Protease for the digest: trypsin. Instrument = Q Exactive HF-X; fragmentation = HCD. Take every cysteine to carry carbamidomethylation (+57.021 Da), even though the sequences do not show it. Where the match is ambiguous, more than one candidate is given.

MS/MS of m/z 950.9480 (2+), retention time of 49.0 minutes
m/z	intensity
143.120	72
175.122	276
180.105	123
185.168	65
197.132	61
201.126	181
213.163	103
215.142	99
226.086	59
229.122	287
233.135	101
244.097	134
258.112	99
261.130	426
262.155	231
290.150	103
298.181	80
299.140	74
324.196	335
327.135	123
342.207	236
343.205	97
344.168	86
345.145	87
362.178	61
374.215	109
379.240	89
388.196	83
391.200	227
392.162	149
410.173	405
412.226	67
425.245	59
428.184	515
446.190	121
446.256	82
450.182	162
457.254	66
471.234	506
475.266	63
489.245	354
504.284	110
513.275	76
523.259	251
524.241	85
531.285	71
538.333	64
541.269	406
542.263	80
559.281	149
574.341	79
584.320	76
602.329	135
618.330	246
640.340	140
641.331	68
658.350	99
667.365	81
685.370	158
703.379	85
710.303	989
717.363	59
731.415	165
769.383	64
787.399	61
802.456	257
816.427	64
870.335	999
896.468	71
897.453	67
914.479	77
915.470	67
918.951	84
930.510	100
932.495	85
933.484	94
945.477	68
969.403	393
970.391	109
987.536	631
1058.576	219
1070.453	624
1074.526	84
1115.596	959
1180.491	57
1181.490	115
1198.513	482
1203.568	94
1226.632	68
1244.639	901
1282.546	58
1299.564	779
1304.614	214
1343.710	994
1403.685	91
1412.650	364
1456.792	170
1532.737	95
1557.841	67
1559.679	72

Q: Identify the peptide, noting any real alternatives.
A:
1. EVLM(+15.99)LTQTVCPYCDR - 99%

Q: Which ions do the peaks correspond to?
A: 175.122: y1 | 290.150: y2 | 450.182: y3 | 710.303: y5 | 870.335: y6 | 969.403: y7 | 1070.453: y8 | 1198.513: y9 | 1299.564: y10 | 1412.650: y11 | 1559.679: y12 | 229.122: b2 | 342.207: b3 | 489.245: b4 | 602.329: b5 | 703.379: b6 | 932.495: b8 | 1181.490: y9-NH3 | 1282.546: y10-NH3 | 324.196: b3-H2O | 425.245: b4-CH4SO | 471.234: b4-H2O | 538.333: b5-CH4SO | 584.320: b5-H2O | 685.370: b6-H2O | 914.479: b8-H2O | 915.470: b8-NH3 | 201.126: a2 | 918.951: p-CH4SO^2 | 343.205: LTQ internal | 344.168: M(+15.99)LT-H2O internal | 362.178: M(+15.99)LT internal | 374.215: LM(+15.99)L internal | 475.266: LM(+15.99)LT internal
Likely interfering peptide: ENTTIVEGAGQALNIESR (2+, m/z 951.50): 244.097: b2 | 262.155: y2 | 345.145: b3 | 391.200: y3 | 504.284: y4 | 559.281: b5 | 618.330: y5 | 658.350: b6 | 731.415: y6 | 787.399: b7 | 802.456: y7 | 930.510: y8 | 987.536: y9 | 1058.576: y10 | 1115.596: y11 | 1244.639: y12 | 1343.710: y13 | 1456.792: y14 | 1557.841: y15